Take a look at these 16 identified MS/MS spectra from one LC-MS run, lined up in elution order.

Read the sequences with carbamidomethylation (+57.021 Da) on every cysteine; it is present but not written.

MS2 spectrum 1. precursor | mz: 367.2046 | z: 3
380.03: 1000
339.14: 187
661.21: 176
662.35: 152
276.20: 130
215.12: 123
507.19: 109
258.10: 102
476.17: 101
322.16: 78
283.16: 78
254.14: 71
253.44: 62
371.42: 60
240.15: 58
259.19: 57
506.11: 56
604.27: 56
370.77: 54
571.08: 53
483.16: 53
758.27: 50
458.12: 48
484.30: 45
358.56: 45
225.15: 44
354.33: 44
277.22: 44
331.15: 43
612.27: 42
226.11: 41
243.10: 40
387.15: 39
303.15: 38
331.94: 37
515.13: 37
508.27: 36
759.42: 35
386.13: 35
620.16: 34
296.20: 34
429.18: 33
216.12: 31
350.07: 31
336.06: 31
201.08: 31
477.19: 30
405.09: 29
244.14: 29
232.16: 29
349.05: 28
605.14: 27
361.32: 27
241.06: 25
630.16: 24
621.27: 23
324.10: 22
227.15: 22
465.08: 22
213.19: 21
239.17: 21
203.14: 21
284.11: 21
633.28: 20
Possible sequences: {"EIVPGKAEEK": "almost certain, 99%"}
Backbone bonds with an ion: 7 of 9 | Source protein: UPF0223 protein YktA (yktA, Q45497) | Residues: 48-57 | Precursor neutral mass: 1098.592 Da | Residues whose order the peaks leave open: E1-I2, E9-K10
Peak annotations:
* 215.12 = a(2)
* 243.10 = b(2)
* 258.10 = y(2)-H2O
* 276.20 = y(2)
* 339.14 = b(7)-H2O²⁺
* 380.03 = y(7)²⁺
* 405.09 = y(3)
* 476.17 = y(4)
* 604.27 = y(5)
* 605.14 = y(5) isotope
* 661.21 = y(6)
* 758.27 = y(7)

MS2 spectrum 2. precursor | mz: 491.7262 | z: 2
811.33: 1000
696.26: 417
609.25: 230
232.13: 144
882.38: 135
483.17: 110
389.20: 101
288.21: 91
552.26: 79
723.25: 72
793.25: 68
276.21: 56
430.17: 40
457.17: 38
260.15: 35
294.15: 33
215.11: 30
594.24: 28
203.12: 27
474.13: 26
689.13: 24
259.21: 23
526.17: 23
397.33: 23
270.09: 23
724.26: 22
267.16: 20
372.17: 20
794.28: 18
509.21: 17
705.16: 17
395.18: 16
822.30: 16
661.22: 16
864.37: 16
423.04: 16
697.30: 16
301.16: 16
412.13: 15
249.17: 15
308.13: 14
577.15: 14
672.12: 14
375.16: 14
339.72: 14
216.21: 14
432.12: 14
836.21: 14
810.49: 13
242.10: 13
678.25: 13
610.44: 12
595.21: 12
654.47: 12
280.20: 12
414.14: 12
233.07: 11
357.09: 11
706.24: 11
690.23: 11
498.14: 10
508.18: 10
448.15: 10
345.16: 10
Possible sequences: {"CVEHYFK": "almost certain, 99%"}
Backbone bonds with an ion: 4 of 6 | Source protein: Putative dipeptidase YtjP (ytjP, O34944) | Residues: 156-162 | Precursor neutral mass: 981.438 Da | Residues whose order the peaks leave open: C1-V2, F6-K7
Peak annotations:
* 232.13 = a(2)
* 260.15 = b(2)
* 276.21 = y(2)-H2O
* 294.15 = y(2)
* 389.20 = b(3)
* 457.17 = y(3)
* 526.17 = b(4)
* 594.24 = y(4)
* 595.21 = y(4) isotope
* 689.13 = b(5)
* 690.23 = b(5) isotope
* 723.25 = y(5)
* 724.26 = y(5) isotope

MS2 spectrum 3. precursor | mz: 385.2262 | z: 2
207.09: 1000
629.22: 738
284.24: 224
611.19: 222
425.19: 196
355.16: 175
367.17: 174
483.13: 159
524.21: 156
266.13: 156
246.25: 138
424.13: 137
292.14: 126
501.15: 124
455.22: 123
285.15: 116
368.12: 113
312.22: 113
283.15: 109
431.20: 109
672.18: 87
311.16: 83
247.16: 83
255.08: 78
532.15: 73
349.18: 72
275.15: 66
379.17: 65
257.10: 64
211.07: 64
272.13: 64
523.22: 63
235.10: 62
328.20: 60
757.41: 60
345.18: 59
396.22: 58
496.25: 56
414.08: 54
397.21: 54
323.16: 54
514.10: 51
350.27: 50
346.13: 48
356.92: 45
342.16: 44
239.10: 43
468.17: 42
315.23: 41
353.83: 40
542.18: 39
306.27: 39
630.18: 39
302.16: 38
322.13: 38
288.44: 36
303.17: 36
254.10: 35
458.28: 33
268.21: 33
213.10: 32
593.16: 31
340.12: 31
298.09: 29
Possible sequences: {"(pyro)-QAELVVK": "highly likely, 90%"}
Backbone bonds with an ion: 3 of 6 | Source protein: Trigger factor (tig, P80698) | Residues: 149-155 | Precursor neutral mass: 768.438 Da | Residues whose order the peaks leave open: Q1-E3, V6-K7
Peak annotations:
* 246.25 = y(2)
* 284.24 = a(3)
* 312.22 = b(3)
* 328.20 = y(3)-NH3
* 345.18 = y(3)
* 425.19 = b(4)
* 458.28 = y(4)
* 524.21 = b(5)

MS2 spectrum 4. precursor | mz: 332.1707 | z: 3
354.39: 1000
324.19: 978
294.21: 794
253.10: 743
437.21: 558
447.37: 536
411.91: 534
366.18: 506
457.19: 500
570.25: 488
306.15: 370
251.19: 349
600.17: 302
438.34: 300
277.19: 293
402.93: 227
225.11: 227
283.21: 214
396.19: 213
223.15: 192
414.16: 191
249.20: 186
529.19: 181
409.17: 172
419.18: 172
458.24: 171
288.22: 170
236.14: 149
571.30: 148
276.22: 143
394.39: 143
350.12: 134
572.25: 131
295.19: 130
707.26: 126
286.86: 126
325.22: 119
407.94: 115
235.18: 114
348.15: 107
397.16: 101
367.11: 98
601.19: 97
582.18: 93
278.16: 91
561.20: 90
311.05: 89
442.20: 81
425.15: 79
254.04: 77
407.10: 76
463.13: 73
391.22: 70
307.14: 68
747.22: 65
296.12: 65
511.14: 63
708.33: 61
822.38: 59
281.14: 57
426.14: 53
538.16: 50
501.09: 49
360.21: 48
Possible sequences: {"TADHLYFK": "almost certain, 99%"}
Backbone bonds with an ion: 6 of 7 | Source protein: Alkanesulfonate monooxygenase (ssuD, P40402) | Residues: 24-31 | Precursor neutral mass: 993.490 Da | Residues whose order the peaks leave open: F7-K8
Peak annotations:
* 276.22 = y(2)-H2O
* 288.22 = b(3)
* 294.21 = y(2)
* 354.39 = y(5)²⁺
* 407.10 = b(4)-H2O
* 411.91 = y(6)²⁺
* 425.15 = b(4)
* 447.37 = y(7)²⁺
* 457.19 = y(3)
* 458.24 = y(3) isotope
* 538.16 = b(5)
* 570.25 = y(4)
* 571.30 = y(4) isotope
* 707.26 = y(5)
* 708.33 = y(5) isotope
* 822.38 = y(6)

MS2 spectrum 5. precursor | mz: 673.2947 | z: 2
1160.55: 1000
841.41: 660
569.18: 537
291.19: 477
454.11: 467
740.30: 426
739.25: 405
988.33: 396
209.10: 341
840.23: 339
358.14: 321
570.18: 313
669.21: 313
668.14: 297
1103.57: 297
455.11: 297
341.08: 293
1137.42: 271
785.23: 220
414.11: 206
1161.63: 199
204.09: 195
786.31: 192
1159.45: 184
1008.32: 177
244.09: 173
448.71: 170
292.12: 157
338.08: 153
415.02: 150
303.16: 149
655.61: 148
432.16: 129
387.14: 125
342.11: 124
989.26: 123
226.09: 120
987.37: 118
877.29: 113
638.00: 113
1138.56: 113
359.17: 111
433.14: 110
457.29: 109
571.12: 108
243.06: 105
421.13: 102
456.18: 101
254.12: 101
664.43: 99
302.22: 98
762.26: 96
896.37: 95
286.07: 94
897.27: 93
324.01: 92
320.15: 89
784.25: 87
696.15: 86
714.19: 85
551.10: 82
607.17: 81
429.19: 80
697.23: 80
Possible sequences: {"AHEMDAAMWGAR": "highly likely, 90%"}
Backbone bonds with an ion: 6 of 11 | Source protein: Nicotinate phosphoribosyltransferase (pncB, O32090) | Residues: 166-177 | Precursor neutral mass: 1344.575 Da | Residues whose order the peaks leave open: A6-W9, G10-R12
Peak annotations:
* 209.10 = b(2)
* 286.07 = y(3)-NH3
* 303.16 = y(3)
* 320.15 = b(3)-H2O
* 338.08 = b(3)
* 569.18 = y(10)²⁺
* 638.00 = y(11)²⁺
* 664.43 = precursor-H2O²⁺
* 762.26 = y(7)
* 877.29 = y(8)
* 1008.32 = y(9)
* 1137.42 = y(10)
* 1138.56 = y(10) isotope

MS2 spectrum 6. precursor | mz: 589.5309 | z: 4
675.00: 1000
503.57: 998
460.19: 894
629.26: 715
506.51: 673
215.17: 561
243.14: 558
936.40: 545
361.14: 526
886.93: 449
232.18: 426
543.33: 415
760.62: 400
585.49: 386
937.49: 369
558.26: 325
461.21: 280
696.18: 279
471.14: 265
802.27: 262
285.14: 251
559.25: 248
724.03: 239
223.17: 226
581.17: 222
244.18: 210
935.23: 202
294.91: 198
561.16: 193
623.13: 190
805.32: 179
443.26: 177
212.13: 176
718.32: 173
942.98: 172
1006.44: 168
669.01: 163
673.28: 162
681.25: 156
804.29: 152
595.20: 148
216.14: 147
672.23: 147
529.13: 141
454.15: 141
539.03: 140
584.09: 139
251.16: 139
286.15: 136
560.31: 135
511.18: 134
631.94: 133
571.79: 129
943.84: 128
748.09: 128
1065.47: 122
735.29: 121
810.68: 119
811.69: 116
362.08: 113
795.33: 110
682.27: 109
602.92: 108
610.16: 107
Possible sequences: {"DAFHIYDRDEQETFKVEGR": "almost certain, 99%"}
Backbone bonds with an ion: 10 of 18 | Source protein: Uncharacterized protein YxjI (yxjI, P94352) | Residues: 15-33 | Precursor neutral mass: 2354.094 Da | Residues whose order the peaks leave open: D1-F3, I5-Y6, D7-E10, Q11-E12, G18-R19
Peak annotations:
* 232.18 = y(2)
* 294.91 = y(5)²⁺
* 361.14 = y(3)
* 362.08 = y(3) isotope
* 443.26 = y(4)-NH3 or a(4)
* 460.19 = y(4)
* 461.21 = y(4) isotope
* 471.14 = b(4)
* 558.26 = b(9)-H2O²⁺
* 584.09 = b(5) or b(14)-H2O³⁺
* 629.26 = y(15)³⁺
* 631.94 = b(10)²⁺
* 675.00 = y(16)³⁺
* 735.29 = y(6)
* 760.62 = b(12)²⁺
* 805.32 = y(13)²⁺
* 810.68 = b(13)²⁺
* 942.98 = y(15)²⁺

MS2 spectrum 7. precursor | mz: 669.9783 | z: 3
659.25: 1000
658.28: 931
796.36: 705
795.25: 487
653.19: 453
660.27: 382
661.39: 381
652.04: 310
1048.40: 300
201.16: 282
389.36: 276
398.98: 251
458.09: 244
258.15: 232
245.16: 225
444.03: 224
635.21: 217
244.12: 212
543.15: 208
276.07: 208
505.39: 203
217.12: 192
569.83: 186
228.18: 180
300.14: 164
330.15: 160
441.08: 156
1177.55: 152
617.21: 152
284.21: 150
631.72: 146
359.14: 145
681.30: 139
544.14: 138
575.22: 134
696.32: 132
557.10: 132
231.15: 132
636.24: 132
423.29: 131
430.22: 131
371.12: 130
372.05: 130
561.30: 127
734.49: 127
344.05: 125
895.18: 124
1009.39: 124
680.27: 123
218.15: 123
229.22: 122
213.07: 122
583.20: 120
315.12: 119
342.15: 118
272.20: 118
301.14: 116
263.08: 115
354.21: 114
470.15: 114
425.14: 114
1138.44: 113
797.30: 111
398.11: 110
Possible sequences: {"LNSSTNLTEDDDQWLEK": "almost certain, 99%"}
Backbone bonds with an ion: 9 of 16 | Source protein: Cysteine--tRNA ligase (cysS, Q06752) | Residues: 330-346 | Precursor neutral mass: 2006.913 Da | Residues whose order the peaks leave open: L1-N2, S4-N6, L7-T8, E16-K17
Peak annotations:
* 228.18 = b(2)
* 258.15 = y(2)-H2O
* 276.07 = y(2)
* 315.12 = b(3)
* 389.36 = y(3)
* 575.22 = y(4)
* 617.21 = b(6)
* 653.19 = b(12)²⁺
* 696.32 = y(11)²⁺
* 1048.40 = y(8)
* 1177.55 = y(9)

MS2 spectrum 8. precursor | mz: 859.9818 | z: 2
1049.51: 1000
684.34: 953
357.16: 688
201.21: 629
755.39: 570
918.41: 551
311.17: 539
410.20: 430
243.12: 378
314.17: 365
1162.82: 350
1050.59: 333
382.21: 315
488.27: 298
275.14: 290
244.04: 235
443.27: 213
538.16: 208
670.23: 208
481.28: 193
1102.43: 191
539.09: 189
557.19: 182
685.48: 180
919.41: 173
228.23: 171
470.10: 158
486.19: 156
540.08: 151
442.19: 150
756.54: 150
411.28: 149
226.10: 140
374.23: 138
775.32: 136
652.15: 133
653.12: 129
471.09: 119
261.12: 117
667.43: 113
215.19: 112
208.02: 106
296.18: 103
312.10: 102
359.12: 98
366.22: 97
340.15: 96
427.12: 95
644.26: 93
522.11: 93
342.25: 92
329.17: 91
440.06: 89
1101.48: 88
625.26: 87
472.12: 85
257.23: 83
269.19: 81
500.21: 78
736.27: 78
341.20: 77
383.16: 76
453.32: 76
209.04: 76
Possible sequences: {"TVLENIMYAPVNVKK": "almost certain, 99%"}
Backbone bonds with an ion: 11 of 14 | Source protein: Arginine transport ATP-binding protein ArtM (artM, P54537) | Residues: 93-107 | Precursor neutral mass: 1717.949 Da | Residues whose order the peaks leave open: T1-V2, P10-V11
Peak annotations:
* 201.21 = b(2)
* 257.23 = y(2)-H2O
* 275.14 = y(2)
* 296.18 = b(3)-H2O
* 314.17 = b(3)
* 357.16 = y(3)-NH3
* 374.23 = y(3)
* 443.27 = b(4)
* 488.27 = y(4)
* 557.19 = b(5)
* 670.23 = b(6)
* 684.34 = y(6)
* 685.48 = y(6) isotope
* 755.39 = y(7)
* 756.54 = y(7) isotope
* 918.41 = y(8)
* 919.41 = y(8) isotope
* 1049.51 = y(9)
* 1050.59 = y(9) isotope

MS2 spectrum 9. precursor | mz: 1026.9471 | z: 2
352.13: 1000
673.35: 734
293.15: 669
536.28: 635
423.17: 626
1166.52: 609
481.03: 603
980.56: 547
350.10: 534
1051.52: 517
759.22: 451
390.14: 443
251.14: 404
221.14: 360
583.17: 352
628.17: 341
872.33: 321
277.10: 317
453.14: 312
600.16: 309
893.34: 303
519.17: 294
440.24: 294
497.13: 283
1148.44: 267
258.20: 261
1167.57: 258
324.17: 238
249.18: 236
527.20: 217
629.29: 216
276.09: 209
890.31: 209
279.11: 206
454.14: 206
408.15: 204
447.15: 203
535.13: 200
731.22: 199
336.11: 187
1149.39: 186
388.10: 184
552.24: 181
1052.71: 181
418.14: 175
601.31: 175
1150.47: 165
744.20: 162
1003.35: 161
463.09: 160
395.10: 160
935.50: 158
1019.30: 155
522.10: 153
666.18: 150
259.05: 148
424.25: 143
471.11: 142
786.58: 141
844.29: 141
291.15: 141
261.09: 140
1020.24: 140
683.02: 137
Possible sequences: {"MGYEFMGADASGYHLFEK": "almost certain, 99%"}
Backbone bonds with an ion: 12 of 17 | Source protein: Uncharacterized N-acetyltransferase YesJ (yesJ, O31513) | Residues: 158-175 | Precursor neutral mass: 2051.880 Da | Residues whose order the peaks leave open: M1-Y3, G7-A8, G12-Y13, E17-K18
Peak annotations:
* 276.09 = y(2)
* 324.17 = a(3)
* 352.13 = b(3)
* 423.17 = y(3)
* 424.25 = y(3) isotope
* 453.14 = a(4)
* 463.09 = b(4)-H2O
* 481.03 = b(4)
* 536.28 = y(4)
* 628.17 = b(5)
* 673.35 = y(5)
* 731.22 = a(6)
* 759.22 = b(6)
* 893.34 = y(7)
* 980.56 = y(8)
* 1051.52 = y(9)
* 1052.71 = y(9) isotope
* 1166.52 = y(10)
* 1167.57 = y(10) isotope

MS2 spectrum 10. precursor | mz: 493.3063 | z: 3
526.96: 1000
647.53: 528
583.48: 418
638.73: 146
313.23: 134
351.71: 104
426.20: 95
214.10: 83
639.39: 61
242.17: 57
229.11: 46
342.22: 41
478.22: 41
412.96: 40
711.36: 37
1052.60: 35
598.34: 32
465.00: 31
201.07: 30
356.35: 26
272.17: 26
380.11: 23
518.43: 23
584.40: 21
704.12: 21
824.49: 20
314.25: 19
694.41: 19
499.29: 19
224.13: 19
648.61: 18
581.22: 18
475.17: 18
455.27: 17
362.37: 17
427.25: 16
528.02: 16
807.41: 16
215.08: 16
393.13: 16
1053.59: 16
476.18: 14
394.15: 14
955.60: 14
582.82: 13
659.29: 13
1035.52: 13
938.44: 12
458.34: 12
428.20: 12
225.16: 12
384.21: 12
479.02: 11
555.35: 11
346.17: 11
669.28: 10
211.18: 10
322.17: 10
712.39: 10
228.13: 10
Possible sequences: {"ALQLPMIIVARPR": "almost certain, 99%"}
Backbone bonds with an ion: 9 of 12 | Source protein: ATP-dependent dethiobiotin synthetase BioD (bioD, P53558) | Residues: 133-145 | Precursor neutral mass: 1476.897 Da | Residues whose order the peaks leave open: V9-R11, P12-R13
Peak annotations:
* 272.17 = y(2)
* 313.23 = b(3)
* 351.71 = y(9)³⁺
* 356.35 = y(6)²⁺
* 412.96 = y(7)²⁺
* 426.20 = b(4)
* 427.25 = b(4) isotope
* 478.22 = y(8)²⁺
* 526.96 = y(9)²⁺
* 583.48 = y(10)²⁺
* 598.34 = y(5)
* 638.73 = y(11)-NH3²⁺ or y(11)-H2O²⁺
* 647.53 = y(11)²⁺
* 704.12 = y(12)²⁺
* 711.36 = y(6)
* 712.39 = y(6) isotope
* 824.49 = y(7)
* 1052.60 = y(9)
* 1053.59 = y(9) isotope

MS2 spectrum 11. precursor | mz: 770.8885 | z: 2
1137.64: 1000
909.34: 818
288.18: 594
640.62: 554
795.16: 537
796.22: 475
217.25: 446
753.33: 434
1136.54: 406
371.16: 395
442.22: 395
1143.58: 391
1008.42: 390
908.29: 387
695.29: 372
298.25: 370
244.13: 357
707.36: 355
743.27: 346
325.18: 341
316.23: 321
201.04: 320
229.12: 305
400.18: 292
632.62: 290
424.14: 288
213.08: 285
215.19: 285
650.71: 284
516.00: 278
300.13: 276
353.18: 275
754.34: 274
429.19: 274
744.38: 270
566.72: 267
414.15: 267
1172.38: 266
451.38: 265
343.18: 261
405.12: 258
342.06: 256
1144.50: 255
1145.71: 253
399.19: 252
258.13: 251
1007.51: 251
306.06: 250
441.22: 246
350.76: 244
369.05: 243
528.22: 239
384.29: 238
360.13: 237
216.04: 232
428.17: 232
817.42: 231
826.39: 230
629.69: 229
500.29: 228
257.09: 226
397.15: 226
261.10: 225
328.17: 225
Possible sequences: {"SSMVEVLTQDYIR": "highly likely, 90%"}
Backbone bonds with an ion: 7 of 12 | Source protein: Dipeptide transport system permease protein DppB (dppB, P26903) | Residues: 193-205 | Precursor neutral mass: 1539.762 Da | Residues whose order the peaks leave open: S1-M3, T8-D10, I12-R13
Peak annotations:
* 288.18 = y(2)
* 306.06 = b(3)
* 405.12 = b(4)
* 451.38 = y(3)
* 516.00 = b(5)-H2O
* 795.16 = y(6)
* 908.29 = y(7)
* 1007.51 = y(8)
* 1136.54 = y(9)

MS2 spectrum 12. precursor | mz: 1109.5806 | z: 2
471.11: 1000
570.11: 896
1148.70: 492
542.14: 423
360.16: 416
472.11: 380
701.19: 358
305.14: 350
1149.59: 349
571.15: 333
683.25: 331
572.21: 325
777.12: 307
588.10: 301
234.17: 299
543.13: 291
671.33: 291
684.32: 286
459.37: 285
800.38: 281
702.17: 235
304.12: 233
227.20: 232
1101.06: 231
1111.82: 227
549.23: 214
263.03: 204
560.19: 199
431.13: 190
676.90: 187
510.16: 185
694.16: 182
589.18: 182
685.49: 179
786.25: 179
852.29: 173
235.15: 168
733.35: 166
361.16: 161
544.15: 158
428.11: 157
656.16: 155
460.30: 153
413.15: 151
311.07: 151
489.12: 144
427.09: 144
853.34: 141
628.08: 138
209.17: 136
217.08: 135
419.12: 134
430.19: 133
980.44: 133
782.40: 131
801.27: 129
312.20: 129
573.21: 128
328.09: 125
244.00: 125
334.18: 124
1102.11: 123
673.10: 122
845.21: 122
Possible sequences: {"EPFDVLVVGGGPAGASAAIYTAR": "highly likely, 90%"}
Backbone bonds with an ion: 10 of 22 | Source protein: NADH dehydrogenase (ahpF, P42974) | Residues: 207-229 | Precursor neutral mass: 2217.147 Da | Residues whose order the peaks leave open: E1-P2, F3-D4, V8-G11, P12-A13, G14-A15, S16-A17, A18-I19, Y20-R23
Peak annotations:
* 209.17 = b(2)-H2O
* 227.20 = b(2)
* 471.11 = b(4)-H2O
* 472.11 = b(4)-H2O isotope
* 489.12 = b(4)
* 510.16 = y(4)
* 560.19 = a(5)
* 570.11 = b(5)-H2O
* 571.15 = b(5)-H2O isotope
* 588.10 = b(5)
* 683.25 = b(6)-H2O
* 694.16 = y(6)
* 701.19 = b(6)
* 782.40 = b(7)-H2O
* 800.38 = b(7)
* 801.27 = b(7) isotope
* 852.29 = y(8)
* 980.44 = y(10)
* 1148.70 = y(12)
* 1149.59 = y(12) isotope

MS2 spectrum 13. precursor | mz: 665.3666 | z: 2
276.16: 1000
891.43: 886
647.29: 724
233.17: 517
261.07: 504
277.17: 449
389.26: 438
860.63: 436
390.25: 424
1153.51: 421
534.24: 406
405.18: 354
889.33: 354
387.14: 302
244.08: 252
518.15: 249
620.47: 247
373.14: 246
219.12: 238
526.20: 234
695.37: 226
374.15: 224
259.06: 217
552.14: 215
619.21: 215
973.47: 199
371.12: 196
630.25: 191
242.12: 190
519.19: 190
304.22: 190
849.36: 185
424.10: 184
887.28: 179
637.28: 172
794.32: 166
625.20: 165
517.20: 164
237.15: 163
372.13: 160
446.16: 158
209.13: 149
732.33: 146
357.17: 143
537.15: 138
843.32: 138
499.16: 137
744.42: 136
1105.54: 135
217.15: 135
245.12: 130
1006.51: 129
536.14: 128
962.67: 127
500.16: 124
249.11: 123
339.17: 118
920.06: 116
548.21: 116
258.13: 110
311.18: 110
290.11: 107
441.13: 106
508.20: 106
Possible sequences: {"ENIIQIAEMIR": "highly likely, 90%"}
Backbone bonds with an ion: 6 of 10 | Source protein: Putative formate dehydrogenase YrhE (yrhE, Q795Y4) | Residues: 533-543 | Precursor neutral mass: 1328.719 Da | Residues whose order the peaks leave open: E1-N2, E8-R11
Peak annotations:
* 244.08 = b(2)
* 339.17 = b(3)-H2O
* 357.17 = b(3)
* 548.21 = y(4)
* 619.21 = y(5)
* 732.33 = y(6)
* 860.63 = y(7)
* 973.47 = y(8)

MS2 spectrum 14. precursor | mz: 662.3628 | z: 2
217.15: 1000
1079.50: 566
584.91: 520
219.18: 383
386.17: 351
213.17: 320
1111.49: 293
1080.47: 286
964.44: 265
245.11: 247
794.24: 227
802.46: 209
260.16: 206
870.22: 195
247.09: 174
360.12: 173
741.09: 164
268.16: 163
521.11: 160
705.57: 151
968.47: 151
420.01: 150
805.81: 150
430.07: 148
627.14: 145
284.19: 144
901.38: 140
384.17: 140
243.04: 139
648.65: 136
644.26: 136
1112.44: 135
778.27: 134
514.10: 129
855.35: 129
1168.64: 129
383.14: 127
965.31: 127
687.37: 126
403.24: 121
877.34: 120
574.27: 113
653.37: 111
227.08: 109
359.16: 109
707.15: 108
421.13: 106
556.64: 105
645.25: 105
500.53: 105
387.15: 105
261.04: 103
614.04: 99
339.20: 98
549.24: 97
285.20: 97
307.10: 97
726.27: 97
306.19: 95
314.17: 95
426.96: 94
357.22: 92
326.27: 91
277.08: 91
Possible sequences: {"VLFGLSWTLCK": "highly likely, 90%"}
Backbone bonds with an ion: 7 of 10 | Source protein: Response regulator aspartate phosphatase H (rapH, Q59HN8) | Residues: 261-271 | Precursor neutral mass: 1322.711 Da | Residues whose order the peaks leave open: V1-L2, G4-L5, C10-K11
Peak annotations:
* 213.17 = b(2)
* 307.10 = y(2)
* 360.12 = b(3)
* 420.01 = y(3)
* 521.11 = y(4)
* 653.37 = precursor-H2O²⁺
* 707.15 = y(5)
* 794.24 = y(6)
* 964.44 = y(8)
* 965.31 = y(8) isotope
* 1111.49 = y(9)
* 1112.44 = y(9) isotope

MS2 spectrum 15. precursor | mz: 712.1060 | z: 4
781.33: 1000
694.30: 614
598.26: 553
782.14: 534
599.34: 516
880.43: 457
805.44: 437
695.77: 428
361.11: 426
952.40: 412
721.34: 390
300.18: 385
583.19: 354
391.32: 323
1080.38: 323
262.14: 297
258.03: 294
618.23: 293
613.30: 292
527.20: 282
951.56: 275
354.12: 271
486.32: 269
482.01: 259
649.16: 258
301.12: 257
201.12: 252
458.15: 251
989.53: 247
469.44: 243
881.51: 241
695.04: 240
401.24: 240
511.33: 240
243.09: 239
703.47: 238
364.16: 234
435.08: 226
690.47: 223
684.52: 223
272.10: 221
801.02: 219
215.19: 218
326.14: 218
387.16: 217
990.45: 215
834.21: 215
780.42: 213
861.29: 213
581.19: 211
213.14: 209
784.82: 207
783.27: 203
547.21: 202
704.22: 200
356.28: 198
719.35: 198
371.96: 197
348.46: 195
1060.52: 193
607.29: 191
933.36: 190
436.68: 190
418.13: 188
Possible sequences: {"FCEAVNLFNVMLQEAGAAVYQETLK": "almost certain, 99%"}
Backbone bonds with an ion: 8 of 24 | Source protein: Probable flavodoxin 1 (ykuN, O34737) | Residues: 98-122 | Precursor neutral mass: 2844.395 Da | Residues whose order the peaks leave open: F1-V5, F8-A17, Q21-E22, T23-K25
Peak annotations:
* 243.09 = y(2)-NH3
* 361.11 = y(3)
* 391.32 = y(6)²⁺
* 607.29 = b(5)
* 618.23 = y(5)
* 704.22 = y(13)²⁺ or b(6)-NH3
* 721.34 = b(6)
* 781.33 = y(6)
* 782.14 = y(6) isotope
* 834.21 = b(7)
* 880.43 = y(7)
* 881.51 = y(7) isotope
* 933.36 = y(8)-H2O or y(17)²⁺
* 951.56 = y(8)

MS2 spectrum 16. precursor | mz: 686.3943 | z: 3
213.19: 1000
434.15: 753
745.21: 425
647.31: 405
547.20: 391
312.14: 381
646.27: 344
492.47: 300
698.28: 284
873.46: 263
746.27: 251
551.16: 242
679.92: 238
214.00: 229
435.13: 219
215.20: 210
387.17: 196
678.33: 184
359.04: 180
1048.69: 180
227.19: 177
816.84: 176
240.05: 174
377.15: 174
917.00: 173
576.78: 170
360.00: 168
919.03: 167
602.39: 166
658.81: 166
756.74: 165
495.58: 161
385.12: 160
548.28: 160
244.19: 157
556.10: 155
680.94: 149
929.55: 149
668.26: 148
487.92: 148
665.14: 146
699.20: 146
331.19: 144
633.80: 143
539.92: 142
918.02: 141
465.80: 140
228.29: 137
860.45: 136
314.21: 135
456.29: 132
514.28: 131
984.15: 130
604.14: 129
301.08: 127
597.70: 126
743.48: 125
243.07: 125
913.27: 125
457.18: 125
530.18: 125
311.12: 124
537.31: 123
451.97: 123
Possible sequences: {"VLVPAAFPTLMTAVVLGMAR": "almost certain, 99%"}
Backbone bonds with an ion: 9 of 19 | Source protein: Probable ABC transporter permease protein YqgH (yqgH, P46339) | Residues: 213-232 | Precursor neutral mass: 2056.161 Da | Residues whose order the peaks leave open: V1-L2, P4-A6, P8-A13, M18-R20
Peak annotations:
* 213.19 = b(2)
* 312.14 = b(3)
* 377.15 = y(3)
* 434.15 = y(4)
* 435.13 = y(4) isotope
* 530.18 = y(5)-NH3
* 547.20 = y(5)
* 548.28 = y(5) isotope
* 551.16 = b(6)
* 646.27 = y(6)
* 698.28 = b(7)
* 699.20 = b(7) isotope
* 745.21 = y(7)
* 746.27 = y(7) isotope
* 873.46 = y(17)²⁺

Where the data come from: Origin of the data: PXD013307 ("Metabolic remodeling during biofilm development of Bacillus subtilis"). Material from Bacillus subtilis subsp. subtilis NCIB 3610 = ATCC 6051 = DSM 10 was analysed. The enzyme used for digestion was trypsin. MS/MS fragmentation: HCD. Expect fragment mass errors of up to 0.5 m/z.